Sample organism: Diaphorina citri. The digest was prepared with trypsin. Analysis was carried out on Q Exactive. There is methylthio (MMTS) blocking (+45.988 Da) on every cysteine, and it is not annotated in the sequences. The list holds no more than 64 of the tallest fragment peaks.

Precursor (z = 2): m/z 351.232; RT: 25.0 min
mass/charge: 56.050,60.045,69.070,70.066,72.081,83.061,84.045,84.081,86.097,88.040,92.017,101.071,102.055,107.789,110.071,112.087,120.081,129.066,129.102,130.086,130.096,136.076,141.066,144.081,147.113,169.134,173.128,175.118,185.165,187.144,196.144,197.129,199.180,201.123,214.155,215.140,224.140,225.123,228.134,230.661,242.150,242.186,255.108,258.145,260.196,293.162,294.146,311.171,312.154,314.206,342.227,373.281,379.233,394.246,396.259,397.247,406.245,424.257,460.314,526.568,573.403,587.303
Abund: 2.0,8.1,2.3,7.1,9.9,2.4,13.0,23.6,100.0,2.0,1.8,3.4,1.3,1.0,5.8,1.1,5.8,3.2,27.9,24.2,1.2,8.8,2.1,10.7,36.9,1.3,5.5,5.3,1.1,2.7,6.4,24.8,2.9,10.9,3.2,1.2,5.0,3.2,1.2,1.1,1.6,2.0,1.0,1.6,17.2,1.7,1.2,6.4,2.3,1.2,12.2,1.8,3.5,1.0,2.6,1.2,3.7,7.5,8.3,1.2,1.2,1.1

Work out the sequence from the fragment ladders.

A neutral mass of 700.449 Da follows from the precursor at m/z 351.232 with charge 2+.

y series (read from the C-terminus; start 19.018, water plus a proton):
y1 147.113: +128.095 = K
y2 260.196: +113.083 = L/I
y3 373.281: +113.085 = L/I
y4 460.314: +87.033 = S
y5 573.403: +113.089 = L/I
Final y -> MH+: 128.05 = maybe Q, or A + G; order not shown

With a proton (1.007) as the starting point, the b ladder from the N-terminus reads:
b? 129.066: +128.059 = maybe Q, or A + G; order not shown
b? 242.150: +113.084 = L/I

The steps fix [128.059 Da]LSLLK, where a mass stands for residues that they leave open. Read L as L or I.

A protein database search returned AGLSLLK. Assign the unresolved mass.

128.059 Da is AG, whose residues add up to 128.059.
Total: 700.448 Da calculated, 700.449 Da from the precursor.

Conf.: 0.95
Fragment matches:
m/z 60.045: imm. S
m/z 84.081: imm. K-NH3
m/z 86.097: imm. L/I
m/z 101.071: a2+
m/z 129.066: b2+
m/z 129.102: y1-H2O+
m/z 130.086: y1-NH3+
m/z 147.113: y1+
m/z 173.128: internal-LS-CO
m/z 201.123: internal-LS
m/z 214.155: a3+
m/z 224.140: b3-H2O+
m/z 230.661: y4++
m/z 242.150: b3+
m/z 242.186: y2-H2O+
m/z 258.145: internal-GLS
m/z 260.196: y2+
m/z 311.171: b4-H2O+
m/z 314.206: internal-LSL
m/z 342.227: precursor-H2O++
m/z 373.281: y3+
m/z 424.257: b5-H2O+
m/z 460.314: y4+
m/z 573.403: y5+